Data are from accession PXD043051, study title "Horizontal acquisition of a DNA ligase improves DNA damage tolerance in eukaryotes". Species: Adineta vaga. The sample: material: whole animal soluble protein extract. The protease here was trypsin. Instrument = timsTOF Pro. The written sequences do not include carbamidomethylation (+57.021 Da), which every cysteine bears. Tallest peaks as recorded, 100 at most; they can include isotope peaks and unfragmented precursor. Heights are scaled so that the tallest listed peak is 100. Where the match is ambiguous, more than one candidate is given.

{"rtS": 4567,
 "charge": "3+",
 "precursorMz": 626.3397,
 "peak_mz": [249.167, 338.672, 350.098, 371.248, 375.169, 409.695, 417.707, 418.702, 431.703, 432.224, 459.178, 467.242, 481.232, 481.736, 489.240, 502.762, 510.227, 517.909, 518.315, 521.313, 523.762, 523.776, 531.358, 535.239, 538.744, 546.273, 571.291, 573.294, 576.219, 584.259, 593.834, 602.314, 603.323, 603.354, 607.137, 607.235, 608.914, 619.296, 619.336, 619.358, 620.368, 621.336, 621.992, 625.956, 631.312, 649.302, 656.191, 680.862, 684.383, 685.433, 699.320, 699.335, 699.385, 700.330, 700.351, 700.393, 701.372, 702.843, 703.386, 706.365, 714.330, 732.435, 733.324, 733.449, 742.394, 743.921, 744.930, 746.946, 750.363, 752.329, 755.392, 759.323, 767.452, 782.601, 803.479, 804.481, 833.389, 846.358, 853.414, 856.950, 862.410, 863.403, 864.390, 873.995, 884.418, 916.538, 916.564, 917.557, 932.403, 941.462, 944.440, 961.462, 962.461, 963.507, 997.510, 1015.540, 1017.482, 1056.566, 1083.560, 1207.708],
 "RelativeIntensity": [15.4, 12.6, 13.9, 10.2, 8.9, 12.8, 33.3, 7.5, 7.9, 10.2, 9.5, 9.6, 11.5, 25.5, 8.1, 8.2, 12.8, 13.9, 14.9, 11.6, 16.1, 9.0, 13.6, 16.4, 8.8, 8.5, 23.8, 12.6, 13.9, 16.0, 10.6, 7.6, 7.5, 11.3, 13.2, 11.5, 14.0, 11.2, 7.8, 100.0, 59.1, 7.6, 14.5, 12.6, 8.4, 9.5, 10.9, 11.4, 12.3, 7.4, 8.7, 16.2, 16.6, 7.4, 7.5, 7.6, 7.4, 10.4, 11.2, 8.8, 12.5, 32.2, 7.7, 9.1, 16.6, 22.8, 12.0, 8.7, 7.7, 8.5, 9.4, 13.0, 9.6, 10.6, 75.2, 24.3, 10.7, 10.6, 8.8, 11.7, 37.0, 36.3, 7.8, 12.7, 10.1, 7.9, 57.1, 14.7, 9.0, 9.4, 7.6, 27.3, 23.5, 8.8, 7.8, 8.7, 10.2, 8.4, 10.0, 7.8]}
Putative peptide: MMKPPNYVLAITFPVR (very high)
Molecular formula: C88H141N21O20S2
Precursor error: -6.9 ppm
Intensity explained: 35%
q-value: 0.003
Measured neutral mass: 1875.997 Da
Residues whose order the peaks leave open: M1-K3, P4-N6, P14-R16
Fragment assignments:
y3: 371.248
int. PNY: 375.169
b7^2: 431.703
b8^2: 481.232
y4: 518.315
int. PPNYV: 571.291
b10^2: 573.294
y5: 619.358
b11-NH3^2: 621.336
b6: 699.335
y6: 732.435
y13^2: 743.921
y7: 803.479
y7 isotope: 804.481
b7: 862.410
y8: 916.564
b8-NH3: 944.440
b8: 961.462
b8 isotope: 962.461